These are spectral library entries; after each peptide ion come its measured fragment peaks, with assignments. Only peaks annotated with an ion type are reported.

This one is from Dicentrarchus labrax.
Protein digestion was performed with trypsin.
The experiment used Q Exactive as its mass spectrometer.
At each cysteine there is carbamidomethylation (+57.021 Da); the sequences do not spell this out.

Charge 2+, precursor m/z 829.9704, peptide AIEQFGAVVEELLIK
120.081 94 Imm-F
129.066 27 int. GA
129.102 31 y1-18
130.086 13 y1-17
147.113 40 y1
157.134 100 a2
171.113 10 int. AV
185.129 72 b2
201.123 38 int. VE-28
229.118 30 int. VE
240.098 64 int. EQ-18
243.134 23 int. IE
258.109 53 int. EQ
276.134 20 int. QF
314.171 29 b3
371.193 11 int. IEQ
373.280 25 y3
442.229 16 b4
485.259 10 int. EELL
486.365 28 y4
615.408 20 y5
744.450 28 y6
843.519 47 y7
942.585 31 y8
1070.646 93 y10
1217.713 44 y11
P(correct): 99%

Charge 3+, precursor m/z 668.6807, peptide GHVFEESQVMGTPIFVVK
147.113 53 y1
173.128 27 y3^2+
183.149 51 int. PI-28
195.088 69 b2
198.087 22 int. SQ-18
211.144 34 int. PI
216.098 32 int. SQ
246.181 34 y2
247.144 25 int. VF
294.156 88 b3
345.250 23 y3
358.212 43 int. PIF
441.223 20 b4
457.281 38 int. PIFV
492.318 46 y4
570.266 54 b5
699.309 75 b6
702.454 93 y6
768.327 32 b7-18
786.344 27 b7
842.514 32 y8-18
860.523 100 y8
896.386 51 b8-18
914.399 92 b8
974.546 26 y9-17
991.562 86 y9
1013.470 49 b9
1090.630 22 y10
P(correct): 99%

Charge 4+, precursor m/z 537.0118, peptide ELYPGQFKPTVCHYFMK
215.139 100 a2
225.123 17 b2-18
243.134 23 b2
278.153 32 y2
425.221 24 y3
580.618 23 y14^3+
580.952 36 y14^3+ M+1
588.285 35 y4
591.775 31 y9^2+
725.343 24 y5
821.896 30 y13^2+
885.372 39 y6
1164.533 14 y9-18
1182.542 87 y9
P(correct): 99%

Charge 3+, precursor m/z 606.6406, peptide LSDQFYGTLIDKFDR
136.076 68 Imm-Y
173.128 46 a2
175.119 74 y1
201.123 40 b2
203.066 14 int. SD
244.093 52 int. DQ
248.139 10 int. QF-28
276.134 10 int. QF
331.124 30 int. SDQ
391.161 16 int. DQF
437.214 17 y3
478.194 11 int. SDQF
532.787 15 y9^2+
565.309 57 y4
614.323 20 y10^2+
680.336 45 y5
687.855 13 y11^2+
743.374 13 y12-17^2+
793.419 56 y6
906.503 26 y7
1007.552 19 y8
1064.574 100 y9
1227.636 46 y10
1374.699 11 y11
P(correct): 99%

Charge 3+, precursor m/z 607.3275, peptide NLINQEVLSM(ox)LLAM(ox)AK
129.102 63 y1-18
130.086 30 y1-17
147.113 43 y1
200.139 100 a2
201.123 36 y2-17
218.150 21 y2
228.134 45 b2
341.219 30 b3
365.185 50 y3
372.151 27 int. NQE
372.224 28 y4-64
436.222 50 y4
485.307 16 y5-64
598.392 29 y6-64
662.390 36 y6
712.361 26 b6
811.432 13 b7
832.459 32 y8-64
896.455 28 y8
945.548 19 y9-64
993.535 14 b9-18
1009.546 16 y9
P(correct): 99%

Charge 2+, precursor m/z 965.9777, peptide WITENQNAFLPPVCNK
133.043 1 Imm-C(cam)
159.092 5 Imm-W
243.109 3 int. NQ
261.156 3 y2
272.176 14 a2
294.181 2 int. PPV
300.171 5 b2
345.141 2 int. TEN
357.156 2 int. PVC
401.217 2 b3
421.186 9 y3
428.189 3 int. NQNA
454.211 2 int. PPVC
512.251 2 b4-18
520.254 3 y4
568.255 3 int. PPVCN
617.308 9 y5
714.360 100 y6
755.333 2 b6-17
827.443 7 y7
940.422 3 b8-17
974.513 4 y8
1045.546 3 y9
1159.589 3 y10
1160.598 3 y10 M+1
1401.704 1 y12
P(correct): 99%